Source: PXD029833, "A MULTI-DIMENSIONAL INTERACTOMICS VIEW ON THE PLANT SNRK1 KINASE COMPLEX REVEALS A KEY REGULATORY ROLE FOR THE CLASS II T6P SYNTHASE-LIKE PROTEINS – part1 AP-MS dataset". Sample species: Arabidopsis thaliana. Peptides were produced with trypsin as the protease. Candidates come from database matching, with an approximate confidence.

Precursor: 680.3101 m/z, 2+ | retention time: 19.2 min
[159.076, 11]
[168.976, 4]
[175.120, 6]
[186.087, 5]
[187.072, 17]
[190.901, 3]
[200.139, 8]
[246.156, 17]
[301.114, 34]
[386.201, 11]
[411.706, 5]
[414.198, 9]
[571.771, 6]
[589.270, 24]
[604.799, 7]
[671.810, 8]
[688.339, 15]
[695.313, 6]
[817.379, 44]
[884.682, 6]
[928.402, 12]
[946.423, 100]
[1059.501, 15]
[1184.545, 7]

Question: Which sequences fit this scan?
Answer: {"DANIEEVNNDAR": "firm"}

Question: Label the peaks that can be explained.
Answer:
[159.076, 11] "a2+"
[168.976, 4] "?"
[175.120, 6] "y1+"
[186.087, 5] "internal AN"
[187.072, 17] "b2+"
[190.901, 3] "?"
[200.139, 8] "?"
[246.156, 17] "y2+"
[301.114, 34] "b3+"
[386.201, 11] "a4+"
[411.706, 5] "?"
[414.198, 9] "b4+"
[571.771, 6] "?"
[589.270, 24] "y5+"
[604.799, 7] "?"
[671.810, 8] "?"
[688.339, 15] "y6+"
[695.313, 6] "?"
[817.379, 44] "y7+"
[884.682, 6] "?"
[928.402, 12] "?"
[946.423, 100] "y8+"
[1059.501, 15] "y9+"
[1184.545, 7] "?"

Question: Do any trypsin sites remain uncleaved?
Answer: None were missed.

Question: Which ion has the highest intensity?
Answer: The annotation at m/z 946.423 is y8+, which stands for the last 8 residues (EEVNNDAR), charge 1+.

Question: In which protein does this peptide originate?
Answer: Varicose-related protein (VCR, Q9LTT9), residues 761 to 772; it is shared, with other genes numbering 3.

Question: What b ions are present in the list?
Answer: b2, b3 and b4.